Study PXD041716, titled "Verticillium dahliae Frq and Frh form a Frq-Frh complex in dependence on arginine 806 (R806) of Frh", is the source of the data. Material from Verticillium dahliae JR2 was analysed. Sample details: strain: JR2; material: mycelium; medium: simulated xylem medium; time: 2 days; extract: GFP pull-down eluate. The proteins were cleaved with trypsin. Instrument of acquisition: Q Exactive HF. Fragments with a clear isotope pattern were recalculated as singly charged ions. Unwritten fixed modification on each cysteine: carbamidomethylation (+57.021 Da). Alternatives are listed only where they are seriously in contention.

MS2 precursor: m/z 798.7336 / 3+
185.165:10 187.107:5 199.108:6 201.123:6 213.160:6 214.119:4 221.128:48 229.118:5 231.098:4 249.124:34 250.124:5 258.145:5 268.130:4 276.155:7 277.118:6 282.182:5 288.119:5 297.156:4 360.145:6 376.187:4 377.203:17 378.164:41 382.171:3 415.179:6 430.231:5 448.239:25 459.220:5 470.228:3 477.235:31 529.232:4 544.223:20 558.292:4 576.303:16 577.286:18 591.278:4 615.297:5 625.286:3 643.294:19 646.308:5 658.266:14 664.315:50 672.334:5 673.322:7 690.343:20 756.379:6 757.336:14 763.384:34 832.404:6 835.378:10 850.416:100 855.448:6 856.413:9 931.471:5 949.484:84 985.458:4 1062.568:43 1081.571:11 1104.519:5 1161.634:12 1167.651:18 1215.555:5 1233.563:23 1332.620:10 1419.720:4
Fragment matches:
276.155 → y2
377.203 → y3
448.239 → y4
577.286 → y5
664.315 → y6
763.384 → y7
850.416 → y8
949.484 → y9
1062.568 → y10
1161.634 → y11
1419.720 → y13
249.124 → b2
378.164 → b3
477.235 → b4
576.303 → b5
690.343 → b6
1104.519 → b10
1233.563 → b11
1332.620 → b12
258.145 → y2-H2O
430.231 → y4-H2O
646.308 → y6-H2O
832.404 → y8-H2O
931.471 → y9-H2O
459.220 → b4-H2O
558.292 → b5-H2O
672.334 → b6-H2O
673.322 → b6-NH3
856.413 → b8-H2O
1215.555 → b11-H2O
221.128 → a2
185.165 → internal-VI-CO
187.107 → internal-VS
201.123 → internal-EV-CO
213.160 → internal-VI
214.119 → internal-VN
229.118 → internal-EV
231.098 → internal-TE
277.118 → internal-FE
288.119 → internal-SEA
376.187 → internal-FEV
415.179 → internal-PSTE
544.223 → internal-PSTEE
643.294 → internal-PSTEEV
Likeliest peptide: TFEVVNPSTEEVIVSVSEATEK
Estimated confidence: 0.99
PTMs: none; Calculated monoisotopic mass: 2393.1850 Da; Bond coverage: 17 of 21; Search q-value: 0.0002; Organism: Verticillium dahliae; Order not fixed by the main ion series: T1-F2, P7-T9, E21-K22